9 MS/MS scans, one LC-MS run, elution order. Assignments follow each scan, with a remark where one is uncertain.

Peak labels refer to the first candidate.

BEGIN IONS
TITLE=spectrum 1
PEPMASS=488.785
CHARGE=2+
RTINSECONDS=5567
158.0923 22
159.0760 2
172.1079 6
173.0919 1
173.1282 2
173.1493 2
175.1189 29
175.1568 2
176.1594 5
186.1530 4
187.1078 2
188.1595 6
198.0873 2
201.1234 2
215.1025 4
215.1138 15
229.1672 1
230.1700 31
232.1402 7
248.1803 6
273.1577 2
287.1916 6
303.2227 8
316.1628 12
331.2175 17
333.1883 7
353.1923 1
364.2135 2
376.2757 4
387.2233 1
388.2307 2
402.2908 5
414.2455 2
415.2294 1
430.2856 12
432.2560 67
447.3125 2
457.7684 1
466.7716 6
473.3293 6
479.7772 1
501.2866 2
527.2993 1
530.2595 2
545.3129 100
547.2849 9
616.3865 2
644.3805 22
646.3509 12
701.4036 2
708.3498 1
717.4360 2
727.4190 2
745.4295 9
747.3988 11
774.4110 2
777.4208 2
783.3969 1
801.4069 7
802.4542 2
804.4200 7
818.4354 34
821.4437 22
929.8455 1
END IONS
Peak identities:
158.0923,y1-NH3
159.0760,TG internal
173.1282,VT-CO internal
175.1189,y1
187.1078,VD-CO internal
201.1234,VT internal
215.1025,VD internal
215.1138,y2-NH3
230.1700,tag ion
232.1402,y2
303.2227,a1
316.1628,y3-NH3
331.2175,b1
333.1883,y3
402.2908,a2
414.2455,y4-H2O
415.2294,y4-NH3
430.2856,b2
432.2560,y4
479.7772,p-H2O++
527.2993,b3-H2O
530.2595,y5-NH3
545.3129,b3
547.2849,y5
616.3865,a4
644.3805,b4
646.3509,y6
717.4360,a5
727.4190,b5-H2O
745.4295,b5
802.4542,b6
What it could be:
1. (+229.16)-TVDVTGR (prob. 0.99)
From protein: Neuroblast differentiation-associated protein AHNAK (AHNAK, Q09666) | Protein's organism: Homo sapiens

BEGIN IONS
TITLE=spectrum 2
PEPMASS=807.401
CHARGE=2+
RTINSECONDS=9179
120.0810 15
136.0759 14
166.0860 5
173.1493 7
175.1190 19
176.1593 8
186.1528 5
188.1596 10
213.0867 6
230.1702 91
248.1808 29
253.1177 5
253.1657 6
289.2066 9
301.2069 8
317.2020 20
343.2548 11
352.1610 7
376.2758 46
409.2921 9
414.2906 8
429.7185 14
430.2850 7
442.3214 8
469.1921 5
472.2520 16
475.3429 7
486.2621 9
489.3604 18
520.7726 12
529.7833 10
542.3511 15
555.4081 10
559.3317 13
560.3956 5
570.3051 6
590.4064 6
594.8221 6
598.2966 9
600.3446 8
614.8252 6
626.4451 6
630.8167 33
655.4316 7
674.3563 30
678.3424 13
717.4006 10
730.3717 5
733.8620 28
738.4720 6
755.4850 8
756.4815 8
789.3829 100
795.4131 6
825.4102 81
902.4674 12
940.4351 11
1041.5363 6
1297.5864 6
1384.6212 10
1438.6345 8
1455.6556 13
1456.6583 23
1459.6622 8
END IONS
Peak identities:
120.0810,Imm-F
166.0860,y1
230.1702,tag ion
253.1177,y2
289.2066,a1
317.2020,b1
430.2850,b2
469.1921,y4
472.2520,DIRS internal
529.7833,b7++
559.3317,b3
630.8167,b9++
674.3563,b4
789.3829,b5
825.4102,y7
902.4674,b6
940.4351,y8
1041.5363,b7-NH3
1297.5864,y11
What it could be:
1. (+229.16)-SLEDDIRSDTSF (prob. 0.90)
From protein: Annexin A4 (ANXA4, P09525) | Protein's organism: Homo sapiens

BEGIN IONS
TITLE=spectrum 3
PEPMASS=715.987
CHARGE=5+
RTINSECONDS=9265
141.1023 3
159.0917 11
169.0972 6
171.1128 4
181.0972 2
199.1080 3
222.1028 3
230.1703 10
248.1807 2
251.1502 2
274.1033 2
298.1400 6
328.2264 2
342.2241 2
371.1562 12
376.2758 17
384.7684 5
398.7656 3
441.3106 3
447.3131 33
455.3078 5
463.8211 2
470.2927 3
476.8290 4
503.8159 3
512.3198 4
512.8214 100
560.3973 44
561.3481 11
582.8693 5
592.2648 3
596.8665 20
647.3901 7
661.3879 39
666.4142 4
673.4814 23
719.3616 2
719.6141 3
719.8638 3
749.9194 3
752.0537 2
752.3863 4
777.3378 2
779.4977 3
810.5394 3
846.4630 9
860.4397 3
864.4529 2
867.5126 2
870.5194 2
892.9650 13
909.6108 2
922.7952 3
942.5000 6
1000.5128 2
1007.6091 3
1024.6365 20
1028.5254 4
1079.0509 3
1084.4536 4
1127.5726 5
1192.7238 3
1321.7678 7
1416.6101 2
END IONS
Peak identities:
141.1023,PA-CO internal
159.0917,Imm-W
169.0972,PA internal
171.1128,PT-CO internal
181.0972,PT-H2O internal
199.1080,PT internal
230.1703,tag ion
251.1502,HL internal
274.1033,TGD internal
298.1400,PAE internal
342.2241,b4++
371.1562,PTGD internal
376.2758,y1
398.7656,b5++
447.3131,y2
455.3078,b6++
470.2927,b2-NH3
503.8159,b7-H2O++
512.8214,b7++
560.3973,y3
561.3481,b8++
596.8665,b9++
661.3879,b10++
666.4142,b4-NH3
673.4814,y4
749.9194,y9++
752.0537,y18+++
752.3863,y18+++ isotope
779.4977,b5-NH3
810.5394,y5
846.4630,b14++
860.4397,b22+++
864.4529,y12++
892.9650,y13++
909.6108,b6
942.5000,y14++
1007.6091,b7-NH3
1024.6365,b7
1028.5254,y16++
1079.0509,y17++
1127.5726,y18++
1192.7238,b9
1321.7678,b10
What it could be:
1. (+229.16)-TRPVILDPAEPTGDVGGGDRWC(+57.02)WHLLAK(+229.16) with an M+1 precursor (prob. 0.99)
From protein: 2'-5'-oligoadenylate synthase 2 (OAS2, P29728) | Protein's organism: Homo sapiens

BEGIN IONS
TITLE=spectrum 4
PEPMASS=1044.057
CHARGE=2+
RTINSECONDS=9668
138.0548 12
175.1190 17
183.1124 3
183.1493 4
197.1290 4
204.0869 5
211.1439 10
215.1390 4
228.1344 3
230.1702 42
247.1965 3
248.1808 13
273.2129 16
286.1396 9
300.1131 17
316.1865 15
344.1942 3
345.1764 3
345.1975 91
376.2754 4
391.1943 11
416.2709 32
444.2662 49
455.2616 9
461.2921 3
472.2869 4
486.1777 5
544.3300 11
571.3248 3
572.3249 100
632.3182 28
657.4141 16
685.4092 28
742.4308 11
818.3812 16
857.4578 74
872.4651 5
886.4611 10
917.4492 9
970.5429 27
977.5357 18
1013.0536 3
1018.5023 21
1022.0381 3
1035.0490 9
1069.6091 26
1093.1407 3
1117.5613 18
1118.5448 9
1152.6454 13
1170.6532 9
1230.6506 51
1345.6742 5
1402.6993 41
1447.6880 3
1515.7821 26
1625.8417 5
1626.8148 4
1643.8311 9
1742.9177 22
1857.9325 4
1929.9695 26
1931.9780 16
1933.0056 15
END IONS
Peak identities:
183.1493,PL-CO internal
211.1439,PL internal
228.1344,VQ internal
230.1702,tag ion
286.1396,IGD internal
316.1865,y3
345.1975,b1
416.2709,a2
444.2662,b2
455.2616,y4-NH3
472.2869,y4
544.3300,a3
572.3249,b3
632.3182,y5
657.4141,a4
685.4092,b4
742.4308,b5
818.3812,y7
857.4578,b6
886.4611,b14++
917.4492,y8
970.5429,b7
1018.5023,y9
1035.0490,p-H2O++
1069.6091,b8
1117.5613,y10
1152.6454,b9-H2O
1170.6532,b9
1230.6506,y11
1345.6742,y12
1402.6993,y13
1515.7821,y14
1625.8417,y15-H2O
1626.8148,y15-NH3
1643.8311,y15
1742.9177,y16
What it could be:
1. (+229.16)-DVQIGDIVTVGEC(+57.02)RPLS (prob. 0.99)
From protein: Small ribosomal subunit protein uS17 (RPS11, P62280) | Protein's organism: Homo sapiens

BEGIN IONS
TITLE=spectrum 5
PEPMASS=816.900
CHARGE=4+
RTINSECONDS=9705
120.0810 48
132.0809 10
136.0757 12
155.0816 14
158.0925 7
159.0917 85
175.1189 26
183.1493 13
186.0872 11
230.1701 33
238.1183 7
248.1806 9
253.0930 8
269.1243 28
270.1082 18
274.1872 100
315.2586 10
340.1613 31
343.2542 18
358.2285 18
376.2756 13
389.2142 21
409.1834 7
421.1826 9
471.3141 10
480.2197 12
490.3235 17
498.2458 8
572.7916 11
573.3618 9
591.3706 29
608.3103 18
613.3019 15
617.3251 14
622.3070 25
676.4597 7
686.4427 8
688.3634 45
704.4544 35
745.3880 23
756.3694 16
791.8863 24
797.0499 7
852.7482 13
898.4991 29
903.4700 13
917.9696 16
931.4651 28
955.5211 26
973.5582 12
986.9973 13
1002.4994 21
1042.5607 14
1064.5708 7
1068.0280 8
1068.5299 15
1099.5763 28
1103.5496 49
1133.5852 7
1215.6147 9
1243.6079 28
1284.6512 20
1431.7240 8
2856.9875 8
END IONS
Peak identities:
120.0810,Imm-F
155.0816,GP internal
158.0925,y1-NH3
159.0917,Imm-W
175.1189,y1
186.0872,NA internal
230.1701,tag ion
274.1872,y2
358.2285,b1
389.2142,y3
471.3141,b2
617.3251,y5
688.3634,b4
745.3880,b5
898.4991,y8
903.4700,a6
931.4651,b6
955.5211,y9
1002.4994,b7
1042.5607,y10
1099.5763,y11
1284.6512,y13
1431.7240,y14
What it could be:
1. (+229.16)-QLGC(+57.02)GWAMSAP(+15.99)GNAWFGQGSGPIALDDVR with an M+1 precursor (prob. 0.55)
2. (+229.16)-QLGC(+57.02)GWAM(+15.99)SAPGNAWFGQGSGPIALDDVR with an M+1 precursor (prob. 0.25)
These differ only in where the modification sits.
From protein: Scavenger receptor cysteine-rich domain-containing protein DMBT1 (DMBT1, Q9UGM3) | Protein's organism: Homo sapiens

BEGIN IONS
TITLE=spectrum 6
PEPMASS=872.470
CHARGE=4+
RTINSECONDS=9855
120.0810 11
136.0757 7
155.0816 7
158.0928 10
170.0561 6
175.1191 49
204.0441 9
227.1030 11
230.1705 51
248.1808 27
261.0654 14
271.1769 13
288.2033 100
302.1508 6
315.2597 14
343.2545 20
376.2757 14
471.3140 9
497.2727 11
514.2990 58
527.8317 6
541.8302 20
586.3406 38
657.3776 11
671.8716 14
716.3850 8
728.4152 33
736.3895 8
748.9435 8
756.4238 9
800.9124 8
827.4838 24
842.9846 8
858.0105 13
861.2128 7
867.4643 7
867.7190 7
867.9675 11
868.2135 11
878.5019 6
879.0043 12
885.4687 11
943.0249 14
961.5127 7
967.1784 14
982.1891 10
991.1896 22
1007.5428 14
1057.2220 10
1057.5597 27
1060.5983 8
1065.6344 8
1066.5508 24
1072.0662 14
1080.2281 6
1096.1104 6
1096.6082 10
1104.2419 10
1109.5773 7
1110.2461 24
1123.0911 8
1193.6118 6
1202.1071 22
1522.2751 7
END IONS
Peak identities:
120.0810,Imm-F
155.0816,PG internal
158.0928,y1-NH3
175.1191,y1
227.1030,EP internal
230.1705,tag ion
271.1769,y2-NH3
288.2033,y2
302.1508,PGF internal
315.2597,a1
343.2545,b1
471.3140,b2
497.2727,y4-NH3
514.2990,y4
541.8302,b8++
586.3406,b3
657.3776,b4
671.8716,y11++
728.4152,b5
736.3895,y12++
748.9435,b12++
756.4238,y6
800.9124,y13++
827.4838,b6
842.9846,b14++
867.4643,b22+++
867.7190,p-NH3++++
867.9675,p-NH3++++ isotope
868.2135,p-NH3++++ 2nd isotope
878.5019,b15++
879.0043,b15++ isotope
885.4687,y7
943.0249,b16++
967.1784,y26+++
991.1896,b25+++
1007.5428,b17++
1065.6344,b8-NH3
1066.5508,b27+++
1072.0662,b18++
1104.2419,b28+++
1202.1071,y21++
What it could be:
1. (+229.16)-LQDAAVVRPGFLSTAEEETLSRELEPELR with an M+2 precursor (prob. 0.99)
From protein: Alpha-ketoglutarate-dependent dioxygenase alkB homolog 7, mitochondrial (ALKBH7, Q9BT30) | Protein's organism: Homo sapiens

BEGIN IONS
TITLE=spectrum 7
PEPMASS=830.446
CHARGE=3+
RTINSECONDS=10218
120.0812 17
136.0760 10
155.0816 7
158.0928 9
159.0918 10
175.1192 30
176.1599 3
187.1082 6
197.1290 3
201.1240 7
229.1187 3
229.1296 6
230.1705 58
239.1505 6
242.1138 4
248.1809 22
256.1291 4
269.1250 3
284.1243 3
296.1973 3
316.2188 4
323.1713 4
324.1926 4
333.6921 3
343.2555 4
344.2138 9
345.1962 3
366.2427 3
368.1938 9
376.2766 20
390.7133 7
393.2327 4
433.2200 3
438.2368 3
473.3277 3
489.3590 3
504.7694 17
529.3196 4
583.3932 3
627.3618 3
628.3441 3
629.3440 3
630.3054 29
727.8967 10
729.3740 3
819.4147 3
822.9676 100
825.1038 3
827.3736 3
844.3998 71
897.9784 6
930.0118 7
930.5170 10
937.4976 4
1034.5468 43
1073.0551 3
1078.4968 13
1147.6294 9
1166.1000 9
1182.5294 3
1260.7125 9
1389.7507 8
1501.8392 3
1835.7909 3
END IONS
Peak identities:
120.0812,Imm-F
155.0816,PG internal
158.0928,y1-NH3
175.1192,y1
187.1082,SV internal
229.1296,y2-NH3
230.1705,tag ion
242.1138,PGS internal
316.2188,a1
344.2138,b1
433.2200,y4-NH3
630.3054,b5
727.8967,b12++
729.3740,b6
822.9676,y15++
827.3736,b7-NH3
844.3998,b7
897.9784,b16++
930.0118,y17++
930.5170,y17++ isotope
937.4976,y9
1034.5468,y10
1073.0551,y21++
1147.6294,y11
1260.7125,y12
1389.7507,y13
What it could be:
1. (+229.16)-NGGGDVDVRELLPGSVMLGFAR with an M+1 precursor (prob. 0.99)
From protein: Interferon-induced 35 kDa protein (IFI35, P80217) | Protein's organism: Homo sapiens

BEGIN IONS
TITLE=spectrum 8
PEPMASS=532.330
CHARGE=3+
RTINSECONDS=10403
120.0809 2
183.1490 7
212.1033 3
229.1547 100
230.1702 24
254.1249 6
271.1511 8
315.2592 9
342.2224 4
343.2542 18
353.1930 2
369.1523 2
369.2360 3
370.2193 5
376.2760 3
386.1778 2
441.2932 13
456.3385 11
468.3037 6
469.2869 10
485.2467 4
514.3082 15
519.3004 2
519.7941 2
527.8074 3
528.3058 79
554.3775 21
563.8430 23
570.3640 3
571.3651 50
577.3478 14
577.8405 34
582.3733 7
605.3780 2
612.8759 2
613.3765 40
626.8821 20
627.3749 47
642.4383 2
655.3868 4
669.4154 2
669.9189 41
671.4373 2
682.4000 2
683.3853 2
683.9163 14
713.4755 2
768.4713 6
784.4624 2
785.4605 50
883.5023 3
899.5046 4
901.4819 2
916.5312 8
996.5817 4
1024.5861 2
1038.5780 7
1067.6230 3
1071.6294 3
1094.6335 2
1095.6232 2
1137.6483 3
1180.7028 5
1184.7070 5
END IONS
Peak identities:
229.1547,y2
230.1702,tag ion
271.1511,NR internal
315.2592,a1
343.2542,b1
370.2193,NRV internal
386.1778,DNR internal
456.3385,b2
469.2869,NRVV internal
485.2467,VDNR internal
519.3004,b7-H2O++
519.7941,b7-NH3++
528.3058,b7++
571.3651,b3
577.8405,b8++
627.3749,b9++
683.9163,b10++
785.4605,b5
899.5046,b6
1038.5780,b7-NH3
1137.6483,b8-NH3
What it could be:
1. (+229.16)-LLDVDNRVVLPI (prob. 0.99)
From protein: Cytochrome c oxidase subunit 2 (MT-CO2, P00403) | Protein's organism: Homo sapiens

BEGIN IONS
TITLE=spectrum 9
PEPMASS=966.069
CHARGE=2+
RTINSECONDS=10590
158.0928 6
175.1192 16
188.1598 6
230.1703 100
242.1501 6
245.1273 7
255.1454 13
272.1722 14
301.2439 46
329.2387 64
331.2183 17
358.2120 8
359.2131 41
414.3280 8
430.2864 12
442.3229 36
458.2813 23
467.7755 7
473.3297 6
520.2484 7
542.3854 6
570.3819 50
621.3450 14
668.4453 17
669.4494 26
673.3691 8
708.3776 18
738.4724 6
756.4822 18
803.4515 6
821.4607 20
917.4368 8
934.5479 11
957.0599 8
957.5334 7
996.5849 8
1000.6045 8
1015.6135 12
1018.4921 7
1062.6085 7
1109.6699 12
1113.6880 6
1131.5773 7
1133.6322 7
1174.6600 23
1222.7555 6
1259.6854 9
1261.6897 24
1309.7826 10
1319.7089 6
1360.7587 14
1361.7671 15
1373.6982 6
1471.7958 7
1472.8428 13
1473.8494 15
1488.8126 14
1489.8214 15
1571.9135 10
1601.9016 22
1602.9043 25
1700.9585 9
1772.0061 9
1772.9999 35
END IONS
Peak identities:
158.0928,y1-NH3
175.1192,y1
230.1703,tag ion
255.1454,y2-NH3
272.1722,y2
331.2183,a1
359.2131,b1
430.2864,a2
458.2813,b2
621.3450,b3
668.4453,y6
669.4494,y6 isotope
708.3776,b4
803.4515,b5-H2O
821.4607,b5
934.5479,b6
957.0599,p-NH3++
996.5849,y9
1062.6085,b7
1109.6699,y10
1133.6322,b8
1222.7555,y11
1309.7826,y12
1319.7089,b10
1472.8428,y13
1473.8494,y13 isotope
1571.9135,y14
What it could be:
1. (+229.16)-EVYSILQAEGILLPR with an M+1 precursor (prob. 0.99)
From protein: Inositol hexakisphosphate and diphosphoinositol-pentakisphosphate kinase 2 (PPIP5K2, O43314) | Protein's organism: Homo sapiens

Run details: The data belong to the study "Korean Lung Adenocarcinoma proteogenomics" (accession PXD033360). In terms of species, the sample is from Homo sapiens. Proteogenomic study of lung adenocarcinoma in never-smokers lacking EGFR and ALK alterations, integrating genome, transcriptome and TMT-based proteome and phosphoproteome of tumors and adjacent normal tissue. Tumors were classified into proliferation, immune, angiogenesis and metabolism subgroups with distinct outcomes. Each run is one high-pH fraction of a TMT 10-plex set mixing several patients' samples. Recorded for this sample: material: lung tissue; clinical group: never-smoker lung adenocarcinoma without EGFR or ALK alteration; extract: tryptic peptides, high-pH reversed-phase fraction, global proteome; fraction: 8. Proteolysis was carried out with trypsin. Run on Q Exactive, fragmented with HCD.